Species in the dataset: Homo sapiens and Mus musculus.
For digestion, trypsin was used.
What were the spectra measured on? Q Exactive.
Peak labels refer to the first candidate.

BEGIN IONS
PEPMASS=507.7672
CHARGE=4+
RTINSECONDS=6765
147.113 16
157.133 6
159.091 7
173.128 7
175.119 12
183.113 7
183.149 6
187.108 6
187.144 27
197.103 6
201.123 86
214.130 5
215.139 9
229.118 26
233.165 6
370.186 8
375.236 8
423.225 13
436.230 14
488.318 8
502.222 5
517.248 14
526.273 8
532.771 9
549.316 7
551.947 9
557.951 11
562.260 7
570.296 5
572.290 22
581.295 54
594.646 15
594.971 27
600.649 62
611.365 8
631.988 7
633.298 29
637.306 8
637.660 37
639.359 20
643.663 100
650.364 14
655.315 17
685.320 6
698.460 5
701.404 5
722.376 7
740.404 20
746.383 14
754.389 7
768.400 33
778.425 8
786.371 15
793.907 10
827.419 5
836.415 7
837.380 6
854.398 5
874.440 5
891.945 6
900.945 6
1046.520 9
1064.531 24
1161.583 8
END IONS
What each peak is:
y(1) +K 147.11
y(7) 854.40
y(9) +PL 1064.53
y(9)++ 532.77
y(10) +P 1161.58
y(10)++ 581.30
y(15)++ 793.91
y(17)+++ +GR 600.65
y(18)+++ +E 643.66
b(2) +VE 229.12
b(8) 754.39
y(9)-H2O 1046.52
y(10)-H2O++ 572.29
b(13)-H2O++ 655.32
a(2) 201.12
int(GR) 214.13
Ranked matches:
1. VEGRPGASLPPLDLQALEK with a calcium ion in place of two protons (+37.947 Da) (unlocalised) (confidence 0.40)
2. another sequence or form (confidence 0.60)
Measured neutral mass: 2027.040 Da